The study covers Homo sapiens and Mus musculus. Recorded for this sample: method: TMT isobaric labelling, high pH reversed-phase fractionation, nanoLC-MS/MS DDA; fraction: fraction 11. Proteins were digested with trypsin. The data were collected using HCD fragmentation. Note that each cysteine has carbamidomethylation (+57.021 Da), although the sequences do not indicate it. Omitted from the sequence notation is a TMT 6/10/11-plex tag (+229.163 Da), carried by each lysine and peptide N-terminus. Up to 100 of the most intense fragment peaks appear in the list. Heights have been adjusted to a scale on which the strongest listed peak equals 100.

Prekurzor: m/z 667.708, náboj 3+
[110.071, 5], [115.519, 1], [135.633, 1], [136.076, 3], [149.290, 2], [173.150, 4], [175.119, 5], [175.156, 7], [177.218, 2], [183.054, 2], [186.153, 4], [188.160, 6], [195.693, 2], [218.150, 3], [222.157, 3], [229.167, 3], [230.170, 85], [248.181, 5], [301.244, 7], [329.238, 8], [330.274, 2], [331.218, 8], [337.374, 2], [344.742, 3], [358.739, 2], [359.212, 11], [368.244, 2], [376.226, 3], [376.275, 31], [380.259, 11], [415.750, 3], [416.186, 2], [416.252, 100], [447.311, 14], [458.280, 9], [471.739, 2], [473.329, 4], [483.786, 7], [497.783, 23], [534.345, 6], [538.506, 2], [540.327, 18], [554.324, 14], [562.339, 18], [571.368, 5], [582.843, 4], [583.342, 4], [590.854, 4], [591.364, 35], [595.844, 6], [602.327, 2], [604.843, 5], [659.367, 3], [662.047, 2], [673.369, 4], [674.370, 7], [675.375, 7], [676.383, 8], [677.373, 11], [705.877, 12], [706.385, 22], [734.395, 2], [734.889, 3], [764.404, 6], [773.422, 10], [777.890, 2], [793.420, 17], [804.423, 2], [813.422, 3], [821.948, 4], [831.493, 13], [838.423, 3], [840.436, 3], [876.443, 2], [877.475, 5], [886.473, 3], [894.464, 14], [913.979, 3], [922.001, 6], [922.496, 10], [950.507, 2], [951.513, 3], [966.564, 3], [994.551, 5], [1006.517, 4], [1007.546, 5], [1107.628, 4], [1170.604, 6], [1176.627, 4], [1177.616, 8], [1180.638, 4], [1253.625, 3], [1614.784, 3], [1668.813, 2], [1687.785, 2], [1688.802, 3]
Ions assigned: 376.275 -> y1 +K, 447.311 -> y2 +A, 534.345 -> y3 +S, 591.364 -> y4 +G, 706.385 -> y5 +D, 793.420 -> y6 +S, 894.464 -> y7 +T, 1007.546 -> y8 +L, 1170.604 -> y9 +Y, 821.948 -> y11++ +KD, 359.212 -> b1 +E, 358.739 -> b2++ +K, 831.493 -> b3 +D, 416.252 -> b3++, 994.551 -> b4 +Y, 497.783 -> b4++, 1107.628 -> b5 +L, 554.324 -> b5++, 604.843 -> b6++ +T, 705.877 -> b8++ +SD, 734.395 -> b9++ +G, 813.422 -> b11++ +SA, 595.844 -> b6-H2O++, 804.423 -> b11-H2O++, 331.218 -> a1, 966.564 -> a4, 136.076 -> imm Y, 230.170 -> intact tag
First choice: EKDYLTSDGSAK
Match confidence: almost certain
Mods: only the fixed ones | Chemical formula: C79[13C]12H148N17[15N]3O29 | Calculated mass: 2000.1035 Da | Explained intensity: 59% | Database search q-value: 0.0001 | Residues the ladder does not order: none